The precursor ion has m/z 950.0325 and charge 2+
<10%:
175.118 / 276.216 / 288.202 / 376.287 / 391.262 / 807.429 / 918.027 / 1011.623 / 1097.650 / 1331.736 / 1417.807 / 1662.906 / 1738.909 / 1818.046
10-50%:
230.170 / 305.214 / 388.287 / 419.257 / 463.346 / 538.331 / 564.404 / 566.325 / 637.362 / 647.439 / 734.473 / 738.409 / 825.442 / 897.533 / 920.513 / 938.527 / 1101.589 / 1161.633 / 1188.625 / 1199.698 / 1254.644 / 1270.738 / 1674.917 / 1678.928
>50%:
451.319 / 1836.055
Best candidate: [TMTpro]-NFATSLYSM[Oxidation]IK[TMTpro]
Assignment confidence: very high, 99%
Alternatives: none
Modified residues: a TMTpro tag on the N-terminus, oxidation on M9 and a TMTpro tag on K11
Monoisotopic mass: 1898.0469 Da
Precursor error: +1.9 ppm
Backbone bonds with an ion: 10 of 10
Taxon: Mus musculus
Marked peaks: 451.32 y1; 419.26 b1; 637.36 b3; 566.33 b2; 734.47 y4-CH4SO; 305.21 tag ion; 738.41 b4; 825.44 b5; 538.33 a2; 564.40 y2; 938.53 b6; 1101.59 b7; 647.44 y3-CH4SO; 897.53 y5-CH4SO; 920.51 b6-H2O; 1188.63 b8; 918.03 prec-CH4SO++; 391.26 a1; 807.43 b5-H2O; 1097.65 y7-CH4SO

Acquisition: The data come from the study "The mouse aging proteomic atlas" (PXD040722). Taxon: Mus musculus. Experimental condition: strain: C57BL/6J; genotype: wild type; mixed in run: ages 6, 15, 24 and 30 months. The digesting enzyme was trypsin. The mass spectrometer was Orbitrap Fusion Lumos.